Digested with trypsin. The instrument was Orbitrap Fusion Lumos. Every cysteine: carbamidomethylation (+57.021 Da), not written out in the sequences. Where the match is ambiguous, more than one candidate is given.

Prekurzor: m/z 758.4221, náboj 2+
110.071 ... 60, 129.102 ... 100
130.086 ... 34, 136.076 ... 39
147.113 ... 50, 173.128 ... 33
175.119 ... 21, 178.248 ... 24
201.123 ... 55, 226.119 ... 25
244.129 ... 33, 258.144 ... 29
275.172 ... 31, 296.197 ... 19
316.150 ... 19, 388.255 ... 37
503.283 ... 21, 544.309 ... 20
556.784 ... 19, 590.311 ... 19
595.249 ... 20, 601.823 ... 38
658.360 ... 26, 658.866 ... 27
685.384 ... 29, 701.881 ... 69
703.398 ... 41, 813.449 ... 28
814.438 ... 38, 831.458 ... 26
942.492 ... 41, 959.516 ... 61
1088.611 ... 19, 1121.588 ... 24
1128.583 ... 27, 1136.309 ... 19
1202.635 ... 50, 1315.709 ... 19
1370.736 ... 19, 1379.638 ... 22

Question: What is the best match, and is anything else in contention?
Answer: {"ISIDKQQLSDLQK": 0.99}

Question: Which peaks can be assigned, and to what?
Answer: y1-H2O+ 129.10, y1-NH3+ 130.09, y1+ 147.11, a2+ 173.13, b2+ 201.12, int. DK 244.13, y2-NH3+ 258.14, y2+ 275.17, b3-H2O+ 296.20, int. SID 316.15, y3+ 388.26, y4+ 503.28, y9++ 544.31, y5+ 590.31, y10++ 601.82, y11++ 658.36, y11++ 13C 658.87, b6+ 685.38, y12++ 701.88, y6+ 703.40, b7+ 813.45, y7-NH3+ 814.44, y7+ 831.46, y8-NH3+ 942.49, y8+ 959.52, b10+ 1128.58, y10+ 1202.64, y11+ 1315.71

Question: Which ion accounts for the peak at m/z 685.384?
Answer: The ion at m/z 685.384 is b6+, corresponding to the first 6 residues (ISIDKQ), charge 1+.

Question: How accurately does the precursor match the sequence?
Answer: The mass error is -0.5 ppm, as the calculated m/z is 758.4225.